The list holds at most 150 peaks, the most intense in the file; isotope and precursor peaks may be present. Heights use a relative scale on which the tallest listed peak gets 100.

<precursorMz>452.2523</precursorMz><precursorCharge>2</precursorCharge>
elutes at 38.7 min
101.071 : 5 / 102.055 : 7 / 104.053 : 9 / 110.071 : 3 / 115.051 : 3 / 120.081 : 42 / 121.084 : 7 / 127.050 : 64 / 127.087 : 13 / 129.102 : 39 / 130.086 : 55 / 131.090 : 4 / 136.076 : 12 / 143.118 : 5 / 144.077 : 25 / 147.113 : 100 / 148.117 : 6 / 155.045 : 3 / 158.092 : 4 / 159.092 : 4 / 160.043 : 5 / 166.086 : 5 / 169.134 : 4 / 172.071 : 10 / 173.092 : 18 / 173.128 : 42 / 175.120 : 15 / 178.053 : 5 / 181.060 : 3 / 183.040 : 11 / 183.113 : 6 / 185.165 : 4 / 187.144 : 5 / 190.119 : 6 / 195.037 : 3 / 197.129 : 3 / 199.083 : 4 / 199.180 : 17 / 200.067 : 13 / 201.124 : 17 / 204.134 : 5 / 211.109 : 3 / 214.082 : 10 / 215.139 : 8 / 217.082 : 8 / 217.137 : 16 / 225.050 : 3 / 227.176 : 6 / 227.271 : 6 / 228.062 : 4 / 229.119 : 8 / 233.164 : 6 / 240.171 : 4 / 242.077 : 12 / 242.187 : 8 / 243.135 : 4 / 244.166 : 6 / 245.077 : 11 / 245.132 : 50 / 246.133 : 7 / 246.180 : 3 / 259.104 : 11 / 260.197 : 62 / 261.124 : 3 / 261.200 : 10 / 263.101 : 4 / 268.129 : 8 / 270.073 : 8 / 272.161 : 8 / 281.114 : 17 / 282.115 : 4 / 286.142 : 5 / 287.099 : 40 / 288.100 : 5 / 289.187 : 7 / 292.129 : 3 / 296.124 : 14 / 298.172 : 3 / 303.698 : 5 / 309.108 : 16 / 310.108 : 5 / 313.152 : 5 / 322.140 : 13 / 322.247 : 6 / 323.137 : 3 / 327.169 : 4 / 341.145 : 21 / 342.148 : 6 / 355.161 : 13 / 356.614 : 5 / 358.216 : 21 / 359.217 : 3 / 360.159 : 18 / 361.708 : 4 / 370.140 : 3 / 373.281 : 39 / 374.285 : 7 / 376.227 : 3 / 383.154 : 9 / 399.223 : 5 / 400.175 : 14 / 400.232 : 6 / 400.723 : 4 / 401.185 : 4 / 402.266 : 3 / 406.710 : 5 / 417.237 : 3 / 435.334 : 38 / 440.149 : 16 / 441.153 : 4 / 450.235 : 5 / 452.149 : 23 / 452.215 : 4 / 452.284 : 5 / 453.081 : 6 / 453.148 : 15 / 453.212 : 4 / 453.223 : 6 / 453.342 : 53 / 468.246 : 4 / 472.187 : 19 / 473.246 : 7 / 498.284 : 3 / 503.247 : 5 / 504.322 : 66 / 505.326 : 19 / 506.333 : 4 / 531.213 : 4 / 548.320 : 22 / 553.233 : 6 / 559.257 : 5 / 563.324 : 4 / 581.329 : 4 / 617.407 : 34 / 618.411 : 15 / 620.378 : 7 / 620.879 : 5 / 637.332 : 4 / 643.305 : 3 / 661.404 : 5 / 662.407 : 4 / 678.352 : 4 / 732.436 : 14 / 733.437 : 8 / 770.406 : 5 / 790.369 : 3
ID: [+57.0215]-NDIMLIK
Conf.: strong
Modified residues: carbamidomethylation on the N-terminus; Elemental formula: C39H70N10O12S; Calculated mass: 902.4895 Da; Precursor mass error: +0.6 ppm; Explained intensity: 38%; Backbone bonds with an ion: 6 of 6; Residues the ladder does not order: none
Fragment assignments: y1 +K = 147.113; y2 +I = 260.197; y3 +L = 373.281; y4 +M = 504.322; y5 +I = 617.407; y6 +D = 732.436; b1 +[+57.0215]-N = 172.071; b2 +D = 287.099; y1-18 = 129.102; y1-17 = 130.086; y2-18 = 242.187; b2-17 = 270.073; b3-17 = 383.154; a1 = 144.077; a2 = 259.104; internal IML = 358.216; internal DIM = 360.159; internal DIML = 473.246; immonium M = 104.053; y1-17 iso1 = 131.090; y1 iso1 = 148.117; y2 iso1 = 261.200; b2 iso1 = 288.100; internal IML iso1 = 359.217; y3 iso1 = 374.285; y4 iso1 = 505.326; y4 iso2 = 506.333; y5 iso1 = 618.411; y6 iso1 = 733.437

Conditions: Source species: Mus musculus. The study looks for ubiquitination-system proteins that bind MeCP2 as mouse fibroblasts re-enter the cell cycle. Cells were serum-starved for 36 hours, then stimulated with serum for 3 or 9 hours, and MeCP2 was immunoprecipitated, with IgG as the negative control, before mass spectrometry. Recorded for this sample: strain: NIH3T3; material: cells; time: 9 hours. Digestion: trypsin. Measured on Q Exactive.